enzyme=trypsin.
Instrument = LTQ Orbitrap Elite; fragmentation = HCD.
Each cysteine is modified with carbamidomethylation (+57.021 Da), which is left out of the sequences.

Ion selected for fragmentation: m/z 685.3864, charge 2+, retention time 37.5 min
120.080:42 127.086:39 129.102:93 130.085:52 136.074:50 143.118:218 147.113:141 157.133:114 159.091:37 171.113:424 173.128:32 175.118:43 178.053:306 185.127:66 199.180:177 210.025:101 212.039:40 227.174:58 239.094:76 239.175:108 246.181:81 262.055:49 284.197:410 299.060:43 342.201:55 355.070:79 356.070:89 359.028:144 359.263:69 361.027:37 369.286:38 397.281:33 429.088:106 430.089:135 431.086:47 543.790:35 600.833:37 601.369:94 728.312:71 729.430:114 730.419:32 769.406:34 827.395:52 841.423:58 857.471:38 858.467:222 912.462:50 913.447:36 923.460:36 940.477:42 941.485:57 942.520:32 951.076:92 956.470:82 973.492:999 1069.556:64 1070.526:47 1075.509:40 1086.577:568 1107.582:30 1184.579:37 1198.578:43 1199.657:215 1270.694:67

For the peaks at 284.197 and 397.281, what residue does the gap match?
That is a gap of 113.084, so it matches leucine or isoleucine (L/I) (residue mass 113.084).

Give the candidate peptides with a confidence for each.
VALLDEQNQLVK
Confidence: secure

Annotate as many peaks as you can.
- 129.102: y1-H2O
- 130.085: y1-NH3
- 143.118: a2
- 147.113: y1
- 157.133: int(AL-CO)
- 171.113: b2
- 185.127: int(AL)
- 199.180: int(LL-CO)
- 227.174: int(LL)
- 246.181: y2
- 284.197: b3
- 342.201: int(LLD)
- 359.263: y3
- 369.286: a4
- 397.281: b4
- 543.790: y9^2
- 601.369: y5
- 729.430: y6
- 769.406: b7
- 858.467: y7
- 956.470: y8-NH3
- 973.492: y8
- 1069.556: y9-NH3
- 1086.577: y9
- 1199.657: y10
- 1270.694: y11